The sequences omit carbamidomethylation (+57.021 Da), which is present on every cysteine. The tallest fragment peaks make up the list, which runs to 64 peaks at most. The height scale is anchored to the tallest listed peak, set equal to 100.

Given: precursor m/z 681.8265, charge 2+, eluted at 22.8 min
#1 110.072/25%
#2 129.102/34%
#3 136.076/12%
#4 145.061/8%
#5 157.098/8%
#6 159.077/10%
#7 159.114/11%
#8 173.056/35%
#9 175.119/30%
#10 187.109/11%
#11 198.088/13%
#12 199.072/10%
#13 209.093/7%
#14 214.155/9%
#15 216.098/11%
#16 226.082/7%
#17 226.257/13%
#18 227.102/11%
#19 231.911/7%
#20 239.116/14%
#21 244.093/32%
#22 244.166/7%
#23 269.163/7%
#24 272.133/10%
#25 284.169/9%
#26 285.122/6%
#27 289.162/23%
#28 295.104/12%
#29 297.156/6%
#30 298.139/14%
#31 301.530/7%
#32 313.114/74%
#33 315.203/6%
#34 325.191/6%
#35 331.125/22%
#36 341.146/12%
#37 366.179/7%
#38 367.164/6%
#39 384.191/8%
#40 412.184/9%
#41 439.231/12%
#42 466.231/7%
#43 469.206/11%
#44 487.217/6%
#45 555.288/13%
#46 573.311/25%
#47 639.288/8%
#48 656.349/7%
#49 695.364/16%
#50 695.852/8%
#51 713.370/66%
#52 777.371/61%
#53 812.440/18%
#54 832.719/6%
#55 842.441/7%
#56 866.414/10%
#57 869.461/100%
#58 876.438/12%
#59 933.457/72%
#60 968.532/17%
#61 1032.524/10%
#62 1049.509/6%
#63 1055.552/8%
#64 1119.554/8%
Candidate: DGASVGVGM[Oxidation]GQVNR (almost certain, 99%)
Matched intensity: 69%
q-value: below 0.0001
Neutral mass: 1361.638 Da
Stretches of unproven order: D1-G2, G8-M9, G10-V12
Interpreted peaks:
#1 110.072/25% <?>
#2 129.102/34% <internal VG-CO>
#3 136.076/12% <?>
#4 145.061/8% <a2+>
#5 157.098/8% <internal VG>
#6 159.077/10% <internal AS>
#7 159.114/11% <internal SV-CO>
#8 173.056/35% <b2+>
#9 175.119/30% <y1+>
#10 187.109/11% <internal SV>
#11 198.088/13% <?>
#12 199.072/10% <?>
#13 209.093/7% <?>
#14 214.155/9% <?>
#15 216.098/11% <a3+>
#16 226.082/7% <b3-H2O+>
#17 226.257/13% <?>
#18 227.102/11% <?>
#19 231.911/7% <?>
#20 239.116/14% <?>
#21 244.093/32% <b3+>
#22 244.166/7% <?>
#23 269.163/7% <?>
#24 272.133/10% <y2-NH3+>
#25 284.169/9% <?>
#26 285.122/6% <?>
#27 289.162/23% <y2+>
#28 295.104/12% <?>
#29 297.156/6% <?>
#30 298.139/14% <?>
#31 301.530/7% <?>
#32 313.114/74% <b4-H2O+>
#33 315.203/6% <?>
#34 325.191/6% <?>
#35 331.125/22% <b4+>
#36 341.146/12% <?>
#37 366.179/7% <?>
#38 367.164/6% <?>
#39 384.191/8% <?>
#40 412.184/9% <b5-H2O+>
#41 439.231/12% <?>
#42 466.231/7% <?>
#43 469.206/11% <b6-H2O+>
#44 487.217/6% <b6+>
#45 555.288/13% <?>
#46 573.311/25% <y5+>
#47 639.288/8% <?>
#48 656.349/7% <y6-CH4SO+>
#49 695.364/16% <?>
#50 695.852/8% <?>
#51 713.370/66% <y7-CH4SO+>
#52 777.371/61% <y7+>
#53 812.440/18% <y8-CH4SO+>
#54 832.719/6% <?>
#55 842.441/7% <?>
#56 866.414/10% <?>
#57 869.461/100% <y9-CH4SO+>
#58 876.438/12% <y8+>
#59 933.457/72% <y9+>
#60 968.532/17% <y10-CH4SO+>
#61 1032.524/10% <y10+>
#62 1049.509/6% <?>
#63 1055.552/8% <?>
#64 1119.554/8% <y11+>

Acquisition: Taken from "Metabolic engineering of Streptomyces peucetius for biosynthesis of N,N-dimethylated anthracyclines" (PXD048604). Taxon: Streptomyces peucetius subsp. caesius. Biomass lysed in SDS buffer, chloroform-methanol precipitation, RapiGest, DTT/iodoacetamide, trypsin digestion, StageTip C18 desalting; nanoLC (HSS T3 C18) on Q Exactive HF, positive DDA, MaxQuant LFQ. For digestion, trypsin was used. The instrument in this experiment was Q Exactive HF; ions were fragmented by HCD.